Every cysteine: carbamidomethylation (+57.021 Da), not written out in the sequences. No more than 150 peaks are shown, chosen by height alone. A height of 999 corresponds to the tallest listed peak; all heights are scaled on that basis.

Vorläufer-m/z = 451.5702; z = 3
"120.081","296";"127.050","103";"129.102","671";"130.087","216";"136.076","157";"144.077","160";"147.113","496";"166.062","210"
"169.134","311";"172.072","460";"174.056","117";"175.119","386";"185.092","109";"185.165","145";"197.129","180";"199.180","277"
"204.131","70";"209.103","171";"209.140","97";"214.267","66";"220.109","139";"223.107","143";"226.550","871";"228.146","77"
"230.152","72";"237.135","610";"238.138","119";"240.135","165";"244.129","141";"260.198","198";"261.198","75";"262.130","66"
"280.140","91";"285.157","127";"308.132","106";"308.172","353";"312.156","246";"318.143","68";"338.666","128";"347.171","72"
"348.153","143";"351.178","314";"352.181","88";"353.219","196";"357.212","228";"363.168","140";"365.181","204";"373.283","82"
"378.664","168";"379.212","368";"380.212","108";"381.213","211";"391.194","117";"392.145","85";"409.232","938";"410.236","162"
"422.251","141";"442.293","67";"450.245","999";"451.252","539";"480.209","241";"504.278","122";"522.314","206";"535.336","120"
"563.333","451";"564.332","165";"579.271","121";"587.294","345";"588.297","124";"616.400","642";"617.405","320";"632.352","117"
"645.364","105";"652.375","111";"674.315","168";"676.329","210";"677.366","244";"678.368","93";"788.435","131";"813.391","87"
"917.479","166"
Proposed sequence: VHAAALNPVDW[Dioxidation]K, 90%
Modified residues: dioxidation on W11
Precursor mass error: +0.2 ppm
Matched intensity: 33%
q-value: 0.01
Source protein: Enoyl reductase (ER) domain-containing protein (FOMPIDRAFT_1023738, S8FFX6)
Observed mass: 1351.689 Da
Order not shown by the fragments: V1-H2, A5-L6
Identified fragments:
mz,ion
129.102,y_1-H2O
237.135,b_2
147.113,y_1
563.333,b_6
379.212,b_4
308.172,b_3
351.178,internal-HAAA
312.156,internal-PVD
677.366,b_7
480.209,y_3
130.087,y_1-NH3
676.329,y_5
365.181,y_2
564.332,b_6 13C
348.153,y_2-NH3
338.666,y_5^2+
579.271,y_4
535.336,a_6
238.138,b_2 13C
380.212,b_4 13C
209.140,a_2
678.368,b_7 13C
280.140,internal-HAA
352.181,internal-HAAA 13C
347.171,y_2-H2O

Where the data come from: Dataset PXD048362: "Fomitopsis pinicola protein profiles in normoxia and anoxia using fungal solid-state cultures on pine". This one is from Fomitopsis pinicola. The digest was prepared with trypsin. The instrument used was Orbitrap Exploris 480.